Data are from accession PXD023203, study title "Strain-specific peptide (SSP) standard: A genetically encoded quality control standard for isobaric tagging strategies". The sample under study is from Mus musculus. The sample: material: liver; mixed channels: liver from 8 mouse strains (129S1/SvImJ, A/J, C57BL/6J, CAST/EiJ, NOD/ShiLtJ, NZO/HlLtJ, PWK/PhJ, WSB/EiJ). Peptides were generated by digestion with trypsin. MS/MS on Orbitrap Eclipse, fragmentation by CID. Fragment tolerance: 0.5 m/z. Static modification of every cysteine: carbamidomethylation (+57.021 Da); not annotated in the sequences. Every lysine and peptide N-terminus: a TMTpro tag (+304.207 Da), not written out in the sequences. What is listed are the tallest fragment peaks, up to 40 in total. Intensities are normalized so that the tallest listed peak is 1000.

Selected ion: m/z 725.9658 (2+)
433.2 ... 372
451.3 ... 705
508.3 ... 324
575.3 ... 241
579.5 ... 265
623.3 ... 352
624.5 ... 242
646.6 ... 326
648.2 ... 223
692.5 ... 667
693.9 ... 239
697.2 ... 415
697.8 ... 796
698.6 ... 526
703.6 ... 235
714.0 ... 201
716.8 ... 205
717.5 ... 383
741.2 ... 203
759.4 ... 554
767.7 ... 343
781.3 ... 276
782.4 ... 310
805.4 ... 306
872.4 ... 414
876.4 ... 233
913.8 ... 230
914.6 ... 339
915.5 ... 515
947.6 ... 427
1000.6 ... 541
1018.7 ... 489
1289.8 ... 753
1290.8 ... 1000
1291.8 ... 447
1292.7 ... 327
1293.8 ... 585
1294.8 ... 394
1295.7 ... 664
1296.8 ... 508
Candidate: QAAAILQK 99%
PTMs: only the fixed ones
Chemical formula: C53[13C]14H117N13[15N]4O17
Theoretical neutral mass: 1449.9164 Da
Error: +0.4 ppm
Bonds covered: 7 of 7
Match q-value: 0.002
Source protein: Putative hydroxypyruvate isomerase (Hyi, Q8R1F5)
Protein's organism: Mus musculus
Measured neutral mass: 1449.917 Da
Peak annotations: 451.3 [y1] | 579.5 [y2] | 692.5 [y3] | 805.4 [y4] | 876.4 [y5] | 947.6 [y6] | 1018.7 [y7] | 433.2 [b1] | 575.3 [b3] | 759.4 [b5] | 872.4 [b6] | 1000.6 [b7] | 716.8 [p-H2O²⁺]